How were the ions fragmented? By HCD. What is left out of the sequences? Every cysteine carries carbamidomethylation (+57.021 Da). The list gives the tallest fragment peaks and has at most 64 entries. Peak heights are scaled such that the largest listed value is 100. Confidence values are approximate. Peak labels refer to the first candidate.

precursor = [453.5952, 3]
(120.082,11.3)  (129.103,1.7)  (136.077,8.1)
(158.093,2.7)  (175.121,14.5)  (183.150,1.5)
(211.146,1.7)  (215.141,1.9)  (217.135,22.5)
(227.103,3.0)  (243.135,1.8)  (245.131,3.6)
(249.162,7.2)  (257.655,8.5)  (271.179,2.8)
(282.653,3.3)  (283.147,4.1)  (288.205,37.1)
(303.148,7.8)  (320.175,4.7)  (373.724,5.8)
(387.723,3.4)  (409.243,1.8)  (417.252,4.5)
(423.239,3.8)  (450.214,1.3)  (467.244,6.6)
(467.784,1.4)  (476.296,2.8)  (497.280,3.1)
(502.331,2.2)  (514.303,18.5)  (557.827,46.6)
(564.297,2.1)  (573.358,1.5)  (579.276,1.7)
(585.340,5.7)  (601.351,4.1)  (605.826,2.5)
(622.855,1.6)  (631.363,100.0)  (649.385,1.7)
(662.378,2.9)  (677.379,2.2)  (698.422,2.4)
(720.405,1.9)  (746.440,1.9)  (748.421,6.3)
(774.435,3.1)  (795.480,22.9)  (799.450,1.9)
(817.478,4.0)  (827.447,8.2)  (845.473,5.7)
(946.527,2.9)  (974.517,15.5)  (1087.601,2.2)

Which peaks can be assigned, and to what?
y1 at 175.12 | y2 at 288.21 | y3 at 417.25 | y4 at 514.30 | y4^2 at 257.66 | y5 at 585.34 | y6 at 698.42 | y7 at 795.48 | y8^2 at 476.30 | y9^2 at 557.83 | y10^2 at 631.36 | b2 at 245.13 | b4 at 564.30 | b4^2 at 282.65 | b6 at 774.44 | b6^2 at 387.72 | b7 at 845.47 | b7^2 at 423.24 | y1-NH3 at 158.09 | y2-NH3 at 271.18 | y4-NH3 at 497.28 | y8-NH3^2 at 467.78 | a2 at 217.14 | a6 at 746.44 | a7 at 817.48 | internal PL-CO at 183.15 | internal PL at 211.15 | internal EL-CO at 215.14 | internal PE at 227.10 | internal EL at 243.14 | internal YR at 320.18 | internal FYR at 467.24 | Imm-F at 120.08 | Imm-Y at 136.08

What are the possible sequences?
1) PFYRPLAPELR 99%